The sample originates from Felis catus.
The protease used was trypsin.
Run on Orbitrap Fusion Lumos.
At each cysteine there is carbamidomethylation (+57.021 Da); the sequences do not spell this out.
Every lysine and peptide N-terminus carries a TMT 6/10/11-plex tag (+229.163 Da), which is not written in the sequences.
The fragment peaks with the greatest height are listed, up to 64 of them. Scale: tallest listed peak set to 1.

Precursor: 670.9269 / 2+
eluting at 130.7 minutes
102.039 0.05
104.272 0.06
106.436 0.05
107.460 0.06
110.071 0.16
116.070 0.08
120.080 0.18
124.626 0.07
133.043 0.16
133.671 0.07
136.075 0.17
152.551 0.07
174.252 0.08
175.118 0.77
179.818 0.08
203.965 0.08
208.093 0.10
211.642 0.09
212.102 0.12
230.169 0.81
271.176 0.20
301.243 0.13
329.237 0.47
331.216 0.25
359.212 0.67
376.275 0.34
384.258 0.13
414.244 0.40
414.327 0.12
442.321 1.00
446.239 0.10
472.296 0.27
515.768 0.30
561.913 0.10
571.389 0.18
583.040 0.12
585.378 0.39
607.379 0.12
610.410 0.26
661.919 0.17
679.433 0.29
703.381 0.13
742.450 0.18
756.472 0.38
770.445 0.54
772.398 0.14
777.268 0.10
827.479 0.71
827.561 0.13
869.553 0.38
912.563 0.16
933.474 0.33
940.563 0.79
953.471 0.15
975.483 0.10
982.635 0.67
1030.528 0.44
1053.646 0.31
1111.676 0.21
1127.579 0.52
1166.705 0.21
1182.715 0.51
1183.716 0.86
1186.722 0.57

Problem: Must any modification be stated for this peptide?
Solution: No.

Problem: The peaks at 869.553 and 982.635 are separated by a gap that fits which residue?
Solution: Delta = 113.082; match: leucine or isoleucine (L/I) (residue mass 113.084).

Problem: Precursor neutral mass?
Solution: 1339.839 Da, found by subtracting 1.00728 from the m/z and multiplying the difference by 2.

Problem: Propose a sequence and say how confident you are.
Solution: ELLGQGLLLR
Conf.: 0.99

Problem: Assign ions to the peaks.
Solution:
- y1, 175.118
- y5, 571.389
- y7, 756.472
- y8, 869.553
- y9, 982.635
- b1, 359.212
- b2, 472.296
- b3, 585.378
- b6, 827.479
- b7, 940.563
- b8, 1053.646
- y2-NH3, 271.176
- y3-NH3, 384.258
- a1, 331.216
- a7, 912.563
- prec-H2O^2, 661.919
- intact tag, 230.169

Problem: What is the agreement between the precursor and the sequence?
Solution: A theoretical m/z of 670.9268 puts the error at +0.2 ppm.

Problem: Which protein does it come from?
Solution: Eukaryotic translation initiation factor 3 subunit C (LOC101090225, A0ABI7ZZD1), residues 644 to 653.